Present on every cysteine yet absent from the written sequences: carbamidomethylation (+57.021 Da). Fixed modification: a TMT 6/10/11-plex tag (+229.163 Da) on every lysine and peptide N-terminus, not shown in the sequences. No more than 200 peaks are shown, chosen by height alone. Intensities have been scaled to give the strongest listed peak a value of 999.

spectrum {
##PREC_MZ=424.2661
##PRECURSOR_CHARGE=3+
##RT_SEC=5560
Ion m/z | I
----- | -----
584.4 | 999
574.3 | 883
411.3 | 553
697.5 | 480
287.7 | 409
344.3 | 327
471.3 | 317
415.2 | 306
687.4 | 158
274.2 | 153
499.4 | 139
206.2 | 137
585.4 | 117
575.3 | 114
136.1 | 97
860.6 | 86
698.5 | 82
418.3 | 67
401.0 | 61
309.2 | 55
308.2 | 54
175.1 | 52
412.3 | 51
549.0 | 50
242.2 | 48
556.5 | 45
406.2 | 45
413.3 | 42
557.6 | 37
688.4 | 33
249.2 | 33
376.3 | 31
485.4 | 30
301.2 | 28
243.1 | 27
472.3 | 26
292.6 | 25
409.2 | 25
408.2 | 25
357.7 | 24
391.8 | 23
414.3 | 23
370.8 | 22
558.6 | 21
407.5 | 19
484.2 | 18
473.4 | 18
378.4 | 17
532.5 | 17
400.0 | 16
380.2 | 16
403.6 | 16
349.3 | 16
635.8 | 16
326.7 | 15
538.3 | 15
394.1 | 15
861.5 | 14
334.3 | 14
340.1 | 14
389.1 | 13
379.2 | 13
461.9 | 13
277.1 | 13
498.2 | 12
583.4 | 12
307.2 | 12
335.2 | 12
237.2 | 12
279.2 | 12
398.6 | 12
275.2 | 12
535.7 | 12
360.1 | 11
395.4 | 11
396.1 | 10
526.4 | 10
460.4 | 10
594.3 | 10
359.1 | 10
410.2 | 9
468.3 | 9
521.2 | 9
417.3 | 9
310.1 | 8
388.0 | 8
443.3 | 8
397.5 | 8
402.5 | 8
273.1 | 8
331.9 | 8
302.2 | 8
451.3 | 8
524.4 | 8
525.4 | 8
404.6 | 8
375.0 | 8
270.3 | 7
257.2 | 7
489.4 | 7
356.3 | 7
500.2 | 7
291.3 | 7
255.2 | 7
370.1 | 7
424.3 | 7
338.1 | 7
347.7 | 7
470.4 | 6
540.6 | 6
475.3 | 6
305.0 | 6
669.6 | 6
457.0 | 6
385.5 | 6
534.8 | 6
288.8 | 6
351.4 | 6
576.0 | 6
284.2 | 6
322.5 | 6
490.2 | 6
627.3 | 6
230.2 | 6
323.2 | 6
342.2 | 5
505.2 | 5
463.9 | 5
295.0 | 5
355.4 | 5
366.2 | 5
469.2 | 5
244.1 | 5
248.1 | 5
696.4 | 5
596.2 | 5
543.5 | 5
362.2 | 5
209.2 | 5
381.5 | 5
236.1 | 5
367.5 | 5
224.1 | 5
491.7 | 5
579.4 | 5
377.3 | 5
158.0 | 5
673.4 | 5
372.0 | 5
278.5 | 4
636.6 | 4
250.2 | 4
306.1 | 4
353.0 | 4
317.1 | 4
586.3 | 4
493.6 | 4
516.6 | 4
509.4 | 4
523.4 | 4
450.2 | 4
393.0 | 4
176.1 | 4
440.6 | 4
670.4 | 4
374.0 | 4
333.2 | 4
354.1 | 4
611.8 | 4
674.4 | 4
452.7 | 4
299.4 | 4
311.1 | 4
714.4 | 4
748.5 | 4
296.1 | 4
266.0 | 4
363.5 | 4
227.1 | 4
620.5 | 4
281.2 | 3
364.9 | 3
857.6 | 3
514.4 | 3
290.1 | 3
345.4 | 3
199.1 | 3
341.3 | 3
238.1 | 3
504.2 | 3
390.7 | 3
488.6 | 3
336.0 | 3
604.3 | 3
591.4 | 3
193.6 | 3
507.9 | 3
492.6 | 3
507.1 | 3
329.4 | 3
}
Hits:
1) ALGLLYHVR | 99%
Molecular formula: C57[13C]4H100N15[15N]O13 | Mass error: +0.3 ppm | Matched intensity: 72% | Protein: Coatomer subunit gamma-1 (COPG1, Q9Y678) | Location: 196-204 | Neutral mass: 1269.776 Da | Cleavage: one end was not made by the enzyme | Order not shown by the fragments: L2-G3
Identified fragments:
immonium Y 136.1
y(1) 175.1
y(3)++ 206.2
y(2) 274.2
y(4)++ 287.7
b(4)++ 292.6
b(1) 301.2
y(5)++ 344.3
y(6)++ 401.0
y(3) 411.3
y(3) iso1 412.3
b(3) 471.3
b(3) iso1 472.3
b(7)++ 499.4
b(8)++ 549.0
y(4) 574.3
y(4) iso1 575.3
b(4) 584.4
b(4) iso1 585.4
y(5) 687.4
y(5) iso1 688.4
b(5) 697.5
b(5) iso1 698.5
b(6) 860.6
b(6) iso1 861.5

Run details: The origin of the sample is Homo sapiens. Sample details: run type: fraction series; strain: Jurkat; material: cells; health: T-cell acute lymphoblastic leukemia cell line; time: 4 hours; tmt channels: vehicle (DMSO) x3, ALV1 1 µM, ALV2 1 µM; fraction: 8. Digestion was done with trypsin. Fragmentation: CID; instrument: Orbitrap Fusion Lumos. Expect fragment mass errors of up to 0.5 m/z.